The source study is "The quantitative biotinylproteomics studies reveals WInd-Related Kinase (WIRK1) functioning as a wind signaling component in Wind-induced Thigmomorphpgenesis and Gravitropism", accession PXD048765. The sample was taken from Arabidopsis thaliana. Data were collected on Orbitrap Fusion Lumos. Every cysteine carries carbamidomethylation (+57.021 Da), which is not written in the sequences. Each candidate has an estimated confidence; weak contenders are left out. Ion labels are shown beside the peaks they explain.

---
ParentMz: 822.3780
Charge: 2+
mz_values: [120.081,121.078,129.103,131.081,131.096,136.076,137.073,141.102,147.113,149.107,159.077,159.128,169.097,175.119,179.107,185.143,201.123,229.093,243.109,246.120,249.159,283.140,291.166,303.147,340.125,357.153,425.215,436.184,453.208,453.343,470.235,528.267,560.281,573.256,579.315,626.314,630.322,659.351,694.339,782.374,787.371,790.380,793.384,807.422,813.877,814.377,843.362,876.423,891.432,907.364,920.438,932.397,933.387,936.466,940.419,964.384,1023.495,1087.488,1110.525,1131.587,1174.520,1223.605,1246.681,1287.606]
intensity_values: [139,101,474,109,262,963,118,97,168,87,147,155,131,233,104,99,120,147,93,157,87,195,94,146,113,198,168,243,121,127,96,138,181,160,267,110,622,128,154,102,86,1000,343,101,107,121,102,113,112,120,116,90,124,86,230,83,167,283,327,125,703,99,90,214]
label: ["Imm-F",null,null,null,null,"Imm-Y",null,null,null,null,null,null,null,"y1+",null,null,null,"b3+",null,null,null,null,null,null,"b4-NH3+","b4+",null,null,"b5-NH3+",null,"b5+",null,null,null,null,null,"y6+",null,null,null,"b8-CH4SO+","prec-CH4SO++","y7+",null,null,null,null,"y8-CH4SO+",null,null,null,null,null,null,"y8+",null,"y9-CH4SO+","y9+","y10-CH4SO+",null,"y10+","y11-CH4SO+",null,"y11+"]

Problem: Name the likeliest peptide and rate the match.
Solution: GGNQLSFM[+15.9949]YPSGVDR
Confidence: 0.99
Next best: -

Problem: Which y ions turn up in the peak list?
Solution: y1, y6, y7, y8, y9, y10 and y11.

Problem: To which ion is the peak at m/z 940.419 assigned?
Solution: It is y8+ at m/z 940.419: the last 8 residues (MYPSGVDR), charge 1+.

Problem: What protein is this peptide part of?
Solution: Mitogen-activated protein kinase 15 (MPK15, Q9C9U4), residues 435 to 449.

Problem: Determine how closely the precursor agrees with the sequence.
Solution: The error is +0.3 ppm relative to the theoretical m/z of 822.3778.